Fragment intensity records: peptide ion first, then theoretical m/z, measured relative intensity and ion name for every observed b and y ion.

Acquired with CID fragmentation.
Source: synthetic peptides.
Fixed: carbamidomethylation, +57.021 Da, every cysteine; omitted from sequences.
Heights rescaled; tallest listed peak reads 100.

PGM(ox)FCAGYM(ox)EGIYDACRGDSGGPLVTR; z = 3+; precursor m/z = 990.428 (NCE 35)
302.12 4 b3
449.19 12 b4
609.22 8 b5
637.82 8 y12^2+
642.39 4 y6
680.25 12 b6
699.41 4 y7
730.85 17 y14^2+
737.27 4 b7
786.45 62 y8
812.38 42 y15^2+
868.92 12 y16^2+
897.43 42 y17^2+
900.34 12 b8
901.47 38 y9
958.50 46 y10
961.95 33 y18^2+
1035.47 33 y19^2+
1047.37 8 b9
1092.42 29 b19^2+
1114.60 25 y11
1117.00 25 y20^2+
1135.93 42 b20^2+
1145.52 100 y21^2+
1176.42 8 b10
1181.03 83 y22^2+
1192.96 4 b22^2+
1233.44 12 b11
1261.05 67 y23^2+
1334.58 21 y24^2+
1345.66 12 y13
1346.52 17 b12
1347.56 12 b25^2+
1436.61 12 y26^2+
1624.61 8 b14

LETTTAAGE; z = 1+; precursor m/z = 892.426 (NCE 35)
344.18 6 b3
445.23 2 b4
448.20 7 y5
546.28 15 b5
549.25 20 y6
617.31 46 b6
688.35 100 b7
745.37 50 b8

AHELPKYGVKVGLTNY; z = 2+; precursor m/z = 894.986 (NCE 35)
296.12 2 y2
338.15 44 b3
397.17 3 y3
451.23 35 b4
548.28 2 b5
562.32 1 b10^2+
567.28 3 y5
611.85 3 b11^2+
621.35 2 y11^2+
640.36 1 b12^2+
666.35 10 y6
669.87 6 y12^2+
676.38 5 b6
696.90 15 b13^2+
726.42 7 y13^2+
747.43 22 b14^2+
790.94 28 y14^2+
794.44 21 y7
804.45 61 b15^2+
839.44 7 b7
859.47 12 y15^2+
950.53 21 y9
995.53 22 b9
1113.59 21 y10
1123.63 18 b10
1222.69 18 b11
1241.69 5 y11
1279.72 4 b12
1338.74 100 y12
1392.80 9 b13
1451.83 18 y13
1493.85 1 b14
1580.87 9 y14

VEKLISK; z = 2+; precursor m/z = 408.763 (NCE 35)
147.11 13 y1
229.12 9 b2
234.14 14 y2
294.71 16 y5^2+
347.23 31 y3
357.21 2 b3
359.23 100 y6^2+
460.31 1 y4
470.30 13 b4
583.38 15 b5
588.41 6 y5
670.41 14 b6
717.45 29 y6

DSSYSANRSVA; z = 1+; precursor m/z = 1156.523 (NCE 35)
704.37 1 y7
867.43 1 y8
881.37 7 b8
954.46 3 y9
968.41 3 b9
1041.50 100 y10
1067.48 5 b10

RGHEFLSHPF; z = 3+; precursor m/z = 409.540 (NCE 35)
166.09 3 y1
176.10 5 b3^2+
200.60 4 y3^2+
240.62 25 b4^2+
263.14 100 y2
300.66 18 y5^2+
314.15 52 b5^2+
351.19 33 b3
370.70 21 b6^2+
374.19 14 y6^2+
400.20 94 y3
438.72 1 y7^2+
480.23 21 b4
482.74 77 b8^2+
487.23 18 y4
600.31 26 y5
627.30 6 b5
740.38 3 b6
747.38 11 y6
827.42 10 b7
876.43 1 y7

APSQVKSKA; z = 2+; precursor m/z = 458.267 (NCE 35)
169.10 7 b2
218.15 3 y2
256.13 3 b3
305.18 9 y3
306.18 2 b6^2+
330.71 1 y6^2+
374.22 34 y7^2+
384.19 6 b4
413.74 96 b8^2+
422.75 100 y8^2+
433.28 10 y4
483.26 6 b5
532.35 12 y5
611.35 13 b6
660.40 11 y6
698.38 2 b7
747.44 32 y7

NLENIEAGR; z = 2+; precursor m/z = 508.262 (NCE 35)
175.12 2 y1
228.13 35 b2
232.14 8 y2
303.18 16 y3
357.18 23 b3
394.70 3 y7^2+
432.22 45 y4
451.24 13 y8^2+
471.22 10 b4
545.30 15 y5
584.30 22 b5
659.35 55 y6
713.35 7 b6
784.38 4 b7
788.39 100 y7
841.41 2 b8

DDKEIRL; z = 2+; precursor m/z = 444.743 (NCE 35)
244.60 2 b4^2+
288.20 7 y2
329.72 44 y5^2+
359.16 2 b3
379.20 11 b6^2+
387.23 100 y6^2+
401.29 30 y3
488.20 8 b4
530.33 44 y4
601.28 2 b5
658.42 6 y5

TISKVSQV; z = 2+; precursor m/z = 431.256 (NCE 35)
215.14 32 b2
246.14 1 y2
302.17 1 b3
333.18 2 y3
372.72 12 b7^2+
529.33 2 b5
560.34 1 y5
616.37 2 b6
647.37 100 y6
744.43 7 b7

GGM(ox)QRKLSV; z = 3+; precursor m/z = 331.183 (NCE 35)
115.05 7 b2
118.09 6 y1
205.12 4 y2
262.09 3 b3
273.63 2 b5^2+
301.70 5 y5^2+
365.73 25 y6^2+
390.14 1 b4
394.22 8 b7^2+
437.73 66 b8^2+
439.25 100 y7^2+
446.30 24 y4
467.76 26 y8^2+

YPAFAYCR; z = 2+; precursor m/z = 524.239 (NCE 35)
175.12 4 y1
261.12 16 b2
332.16 12 b3
335.15 4 y2
358.66 2 y5^2+
394.18 3 y6^2+
442.71 100 y7^2+
479.23 16 b4
498.21 26 y3
550.27 6 b5
569.25 42 y4
713.33 3 b6
716.32 42 y5
787.36 60 y6
873.36 3 b7
884.41 10 y7

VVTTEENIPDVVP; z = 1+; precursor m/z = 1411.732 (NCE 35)
773.37 1 b7
886.45 36 b8
1098.53 2 b10
1197.60 28 b11
1296.67 100 b12